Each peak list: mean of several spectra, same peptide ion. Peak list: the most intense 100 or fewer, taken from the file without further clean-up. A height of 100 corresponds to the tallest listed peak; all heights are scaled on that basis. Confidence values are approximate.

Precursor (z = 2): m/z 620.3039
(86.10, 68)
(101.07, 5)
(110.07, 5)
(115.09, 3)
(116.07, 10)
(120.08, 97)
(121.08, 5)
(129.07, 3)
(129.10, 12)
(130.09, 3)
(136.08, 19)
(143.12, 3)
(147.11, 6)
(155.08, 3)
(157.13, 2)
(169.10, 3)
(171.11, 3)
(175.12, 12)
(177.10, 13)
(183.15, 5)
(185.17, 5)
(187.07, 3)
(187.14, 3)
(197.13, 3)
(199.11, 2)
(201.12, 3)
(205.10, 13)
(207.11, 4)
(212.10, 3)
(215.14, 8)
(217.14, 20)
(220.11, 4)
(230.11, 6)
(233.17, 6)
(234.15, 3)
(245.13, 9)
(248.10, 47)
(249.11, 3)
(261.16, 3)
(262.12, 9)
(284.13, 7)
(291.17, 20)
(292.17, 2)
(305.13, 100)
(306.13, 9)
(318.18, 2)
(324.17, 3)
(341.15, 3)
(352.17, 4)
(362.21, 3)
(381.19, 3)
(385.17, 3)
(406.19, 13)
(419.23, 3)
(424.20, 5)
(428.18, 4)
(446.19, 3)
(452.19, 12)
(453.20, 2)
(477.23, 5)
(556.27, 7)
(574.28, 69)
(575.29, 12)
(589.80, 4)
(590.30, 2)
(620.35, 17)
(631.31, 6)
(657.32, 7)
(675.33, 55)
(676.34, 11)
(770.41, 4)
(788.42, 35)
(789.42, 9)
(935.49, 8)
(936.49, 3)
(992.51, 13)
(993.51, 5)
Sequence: (carb)-GFGFITPADGSK, 99%
PTMs: carbamylation on the N-terminus; Formula: C56H82N14O18; Calculated monoisotopic mass: 1238.5932 Da; Backbone bonds with an ion: 10 of 11; Protein match: Cold shock-like protein CspC (cspC, P0A9Y6); Protein's organism: Escherichia coli
Assigned peaks: 147.11 (y1), 234.15 (y2), 291.17 (y3), 406.19 (y4), 477.23 (y5), 574.28 (y6), 675.33 (y7), 788.42 (y8), 935.49 (y9), 992.51 (y10), 248.10 (b2), 305.13 (b3), 452.19 (b4), 129.10 (y1-H2O), 130.09 (y1-NH3), 556.27 (y6-H2O), 657.32 (y7-H2O), 770.41 (y8-H2O), 220.11 (a2), 424.20 (a4), 169.10 (int. PA), 171.11 (int. TP-CO), 177.10 (int. FG-CO), 187.07 (int. AD), 187.14 (int. IT-CO), 197.13 (int. IT-H2O), 199.11 (int. TP), 205.10 (int. FG), 215.14 (int. IT), 233.17 (int. FI-CO), 261.16 (int. FI), 284.13 (int. PAD), 318.18 (int. GFI), 341.15 (int. PADG), 352.17 (int. FGF), 362.21 (int. FIT), 385.17 (int. TPAD), 419.23 (int. GFIT), 428.18 (int. PADGS), 86.10 (L/I immonium), 120.08 (F immonium), 121.08 (F immonium iso1), 249.11 (b2 iso1), 292.17 (y3 iso1), 306.13 (b3 iso1), 453.20 (b4 iso1), 575.29 (y6 iso1), 676.34 (y7 iso1), 789.42 (y8 iso1), 936.49 (y9 iso1), 993.51 (y10 iso1)

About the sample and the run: Biological source: Escherichia coli. Fragmentation was done with HCD.